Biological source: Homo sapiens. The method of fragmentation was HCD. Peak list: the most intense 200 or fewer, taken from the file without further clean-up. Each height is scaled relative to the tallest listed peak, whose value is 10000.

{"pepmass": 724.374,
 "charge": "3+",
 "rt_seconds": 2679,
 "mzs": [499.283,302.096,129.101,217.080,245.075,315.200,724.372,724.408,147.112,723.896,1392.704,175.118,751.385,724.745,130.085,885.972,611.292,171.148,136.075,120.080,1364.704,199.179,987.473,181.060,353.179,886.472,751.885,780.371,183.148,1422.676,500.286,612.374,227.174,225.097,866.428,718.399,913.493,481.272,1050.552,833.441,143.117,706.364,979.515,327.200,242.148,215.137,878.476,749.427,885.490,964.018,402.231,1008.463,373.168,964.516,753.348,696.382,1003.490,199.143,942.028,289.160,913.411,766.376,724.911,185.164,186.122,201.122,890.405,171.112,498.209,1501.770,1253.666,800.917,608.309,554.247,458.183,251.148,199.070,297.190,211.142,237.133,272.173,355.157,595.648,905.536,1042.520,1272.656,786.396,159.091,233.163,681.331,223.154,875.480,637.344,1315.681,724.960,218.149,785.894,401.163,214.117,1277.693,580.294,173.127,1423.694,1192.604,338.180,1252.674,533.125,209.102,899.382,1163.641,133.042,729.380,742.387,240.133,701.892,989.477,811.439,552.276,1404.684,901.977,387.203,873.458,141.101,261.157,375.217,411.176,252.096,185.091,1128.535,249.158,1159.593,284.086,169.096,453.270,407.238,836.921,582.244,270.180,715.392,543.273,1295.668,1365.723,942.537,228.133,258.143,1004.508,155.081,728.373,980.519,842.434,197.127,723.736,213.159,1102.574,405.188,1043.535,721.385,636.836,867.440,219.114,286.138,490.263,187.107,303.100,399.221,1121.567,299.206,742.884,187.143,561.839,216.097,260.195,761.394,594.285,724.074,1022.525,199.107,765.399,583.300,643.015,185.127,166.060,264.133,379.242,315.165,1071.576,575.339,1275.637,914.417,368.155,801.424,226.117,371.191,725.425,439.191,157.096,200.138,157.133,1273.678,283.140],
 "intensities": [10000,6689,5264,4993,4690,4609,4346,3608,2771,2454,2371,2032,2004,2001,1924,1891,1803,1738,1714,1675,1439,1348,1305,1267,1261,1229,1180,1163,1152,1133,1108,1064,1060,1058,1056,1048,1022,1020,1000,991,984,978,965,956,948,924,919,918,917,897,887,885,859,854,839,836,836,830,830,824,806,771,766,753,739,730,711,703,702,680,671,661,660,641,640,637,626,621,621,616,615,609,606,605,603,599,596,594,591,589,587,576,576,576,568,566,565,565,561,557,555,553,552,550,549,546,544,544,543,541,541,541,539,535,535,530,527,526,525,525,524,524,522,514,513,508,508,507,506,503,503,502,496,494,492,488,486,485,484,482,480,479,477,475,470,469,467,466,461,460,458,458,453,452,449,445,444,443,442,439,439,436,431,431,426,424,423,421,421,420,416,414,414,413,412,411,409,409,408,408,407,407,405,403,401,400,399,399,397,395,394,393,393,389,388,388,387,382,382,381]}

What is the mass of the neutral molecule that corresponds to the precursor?
Mass (neutral) 2170.100 Da, computed as (m/z − 1.00728) × 3.

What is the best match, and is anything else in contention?
DEGVGLVHSNIATEHIPSPAK
ID confidence: firm
Could also be: none found

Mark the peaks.
- 129.101: y1-H2O
- 130.085: y1-NH3
- 141.101: int. PA-CO
- 143.117: int. GL-CO
- 147.112: y1
- 157.096: int. GV
- 157.133: int. IA-CO
- 169.096: int. PA
- 171.112: int. GL
- 183.148: int. IP-CO
- 185.091: int. PS
- 185.127: int. IA
- 185.164: int. LV-CO
- 200.138: y2-H2O
- 201.122: y2-NH3
- 211.142: int. IP
- 213.159: int. LV
- 214.117: int. GVG
- 217.080: a2
- 218.149: y2
- 223.154: int. HI-CO
- 225.097: int. HS
- 228.133: int. NI
- 237.133: int. VH
- 245.075: b2
- 251.148: int. HI
- 270.180: int. VGL
- 284.086: b3-H2O
- 286.138: int. EGV
- 297.190: y3-H2O
- 302.096: b3
- 303.100: b3 M+1
- 315.165: int. SNI
- 315.200: y3
- 327.200: int. GVGL
- 353.179: int. PSPA
- 368.155: int. TEH
- 373.168: a4
- 375.217: y7 2+
- 401.163: b4
- 402.231: y4
- 407.238: int. GLVH
- 439.191: int. ATEH
- 458.183: b5
- 481.272: y5-H2O
- 490.263: y9 2+
- 499.283: y5
- 500.286: y5 M+1
- 552.276: b11-H2O 2+
- 612.374: y6
- 643.015: y19 3+
- 724.372: prec 3+
- 742.387: y14-H2O 2+
- 742.884: y14-H2O 2+ M+1
- 749.427: y7
- 751.385: y14 2+
- 751.885: y14 2+ M+1
- 780.371: b15 2+
- 800.917: y15 2+
- 801.424: y15 2+ M+1
- 836.921: b16 2+
- 878.476: y8
- 885.972: y17 2+
- 886.472: y17 2+ M+1
- 964.018: y19 2+
- 964.516: y19 2+ M+1
- 979.515: y9
- 980.519: y9 M+1
- 1008.463: b10
- 1050.552: y10
- 1163.641: y11
- 1364.704: y13
- 1422.676: b14
- 1501.770: y14